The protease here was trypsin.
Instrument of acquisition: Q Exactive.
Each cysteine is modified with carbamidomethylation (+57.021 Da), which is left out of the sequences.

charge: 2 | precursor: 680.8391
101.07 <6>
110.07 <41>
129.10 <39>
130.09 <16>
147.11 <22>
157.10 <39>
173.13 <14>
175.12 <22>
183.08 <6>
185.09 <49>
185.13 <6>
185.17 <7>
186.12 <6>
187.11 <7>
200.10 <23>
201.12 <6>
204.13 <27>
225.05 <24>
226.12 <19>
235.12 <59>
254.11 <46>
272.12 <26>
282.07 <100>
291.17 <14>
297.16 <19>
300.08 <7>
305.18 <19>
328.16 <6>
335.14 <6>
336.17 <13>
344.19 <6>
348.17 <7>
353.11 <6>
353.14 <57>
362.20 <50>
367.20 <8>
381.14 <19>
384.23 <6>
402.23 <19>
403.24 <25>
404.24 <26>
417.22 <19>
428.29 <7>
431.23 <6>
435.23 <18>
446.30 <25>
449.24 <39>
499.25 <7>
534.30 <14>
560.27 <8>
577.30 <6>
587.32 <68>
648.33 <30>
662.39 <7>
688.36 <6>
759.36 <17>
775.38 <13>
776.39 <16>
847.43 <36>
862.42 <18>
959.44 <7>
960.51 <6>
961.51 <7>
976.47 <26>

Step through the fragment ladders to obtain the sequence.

Converting the precursor at m/z 680.8391 (2+) to neutral mass gives 1359.664 Da.

From a start of water plus a proton (19.018), the y ions read from the C-terminal end:
y1 147.11: +128.09 = K
y2 204.13: +57.02 = G
y3 291.17: +87.04 = S
y4 362.20: +71.03 = A
y6 587.32: +225.12 = a gap consistent with P + Q
y7 688.36: +101.04 = T
y8 775.38: +87.02 = S
y9 862.42: +87.04 = S
y10 976.47: +114.05 = N
Last y ion to MH+: 384.20 = an unread stretch

b series, N-terminal residue first, counted from a proton (1.007):
b2 185.09: +184.08 = a gap consistent with P + S
b3 272.12: +87.03 = S
b5 499.25: +227.13 = a gap consistent with A + R, or L/I + N, or Q + V

From b 272.12, y 976.47 and the neutral mass: 113.09 = L/I

These singly charged ions give only part of the sequence: [184.08]SLNSST[225.12]ASGK. I and L are not distinguished.

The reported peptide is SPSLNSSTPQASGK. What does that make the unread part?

Gap 184.08 -> SP (184.085)
Gap 225.12 -> PQ (225.111)
Whole peptide: calculated 1359.663 Da, measured 1359.664.

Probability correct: 99%
Ion assignments:
101.07,imm(Q)
129.10,y1-18
130.09,y1-17
147.11,y1
157.10,a2
185.09,b2
186.12,y2-18
187.11,y2-17
204.13,y2
254.11,b3-18
272.12,b3
291.17,y3
297.16,internal PQA
336.17,y7-17(2+)
344.19,y4-18
362.20,y4
367.20,b4-18
499.25,b5
587.32,y6
688.36,y7
775.38,y8
862.42,y9
959.44,y10-17
976.47,y10